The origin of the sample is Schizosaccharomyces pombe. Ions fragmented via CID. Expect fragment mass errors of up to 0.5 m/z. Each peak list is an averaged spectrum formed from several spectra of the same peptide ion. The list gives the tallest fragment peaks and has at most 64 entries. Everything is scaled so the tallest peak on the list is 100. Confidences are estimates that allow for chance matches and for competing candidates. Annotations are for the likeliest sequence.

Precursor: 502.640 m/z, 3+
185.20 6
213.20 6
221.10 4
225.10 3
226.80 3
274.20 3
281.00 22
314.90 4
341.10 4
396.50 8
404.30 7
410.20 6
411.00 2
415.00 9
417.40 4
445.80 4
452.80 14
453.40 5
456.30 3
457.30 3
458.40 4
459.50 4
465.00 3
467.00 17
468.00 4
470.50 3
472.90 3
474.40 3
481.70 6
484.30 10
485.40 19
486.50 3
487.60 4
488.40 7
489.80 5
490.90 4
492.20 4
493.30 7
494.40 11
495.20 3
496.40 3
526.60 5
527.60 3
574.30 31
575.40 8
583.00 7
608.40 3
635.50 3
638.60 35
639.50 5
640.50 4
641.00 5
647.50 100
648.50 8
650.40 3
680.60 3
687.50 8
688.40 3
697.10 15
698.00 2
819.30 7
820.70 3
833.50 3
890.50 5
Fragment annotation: [(404.30, "y4"), (574.30, "y6 +AV"), (687.50, "y7 +L"), (583.00, "y11 2+"), (647.50, "y12 2+ +E"), (697.10, "y13 2+ +V"), (213.20, "b2 +IV"), (467.00, "b8 2+"), (485.40, "y5-H2O"), (638.60, "y12-H2O 2+"), (185.20, "a2"), (486.50, "y5-H2O 13C"), (575.40, "y6 13C")]
ID: IVELHNLLAVSLGK
Certainty: firm, 99%
Could also be: nothing close
Modifications: none
Formula: C69H120N18O19
Monoisotopic mass: 1504.8977 Da
Explained intensity: 51%
Bonds covered: 6 of 13
Stretches of unproven order: L4-L7, A9-V10, S11-K14